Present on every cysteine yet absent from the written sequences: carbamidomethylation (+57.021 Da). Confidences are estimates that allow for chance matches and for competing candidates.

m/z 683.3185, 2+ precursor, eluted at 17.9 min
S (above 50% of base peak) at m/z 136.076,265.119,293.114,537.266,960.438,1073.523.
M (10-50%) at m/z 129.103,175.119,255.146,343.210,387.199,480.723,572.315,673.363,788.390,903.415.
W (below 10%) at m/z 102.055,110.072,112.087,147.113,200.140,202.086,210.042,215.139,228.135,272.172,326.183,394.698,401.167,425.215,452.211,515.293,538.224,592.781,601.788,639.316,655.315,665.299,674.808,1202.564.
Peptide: YELGDDTGKPDR
Estimated probability: 0.99
Precursor error: +1.2 ppm
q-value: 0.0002
Source protein: Deleted in malignant brain tumors 1 protein-like (LOC116299620, A0A6P8IDD0)
Protein positions: 1918-1929
Peak assignments: Imm-E 102.055; Imm-R-17 112.087; Imm-Y 136.076; y1 175.119; a2 265.119; b2 293.114; y3 387.199; y7^2+ 394.698; internal LGDD 401.167; y8^2+ 452.211; y9^2+ 480.723; y4 515.293; y10^2+ 537.266; y5 572.315; y11-18^2+ 592.781; y11^2+ 601.788; y6 673.363; p-17^2+ 674.808; y7 788.390; y8 903.415; y9 960.438; y10 1073.523; y11 1202.564

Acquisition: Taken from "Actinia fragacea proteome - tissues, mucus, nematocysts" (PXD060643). The analysed material came from Actinia fragacea. The sample: extract: SDT buffer protein extract, trypsin digest. The digestion used trypsin. Instrument = Q Exactive HF; fragmentation = HCD.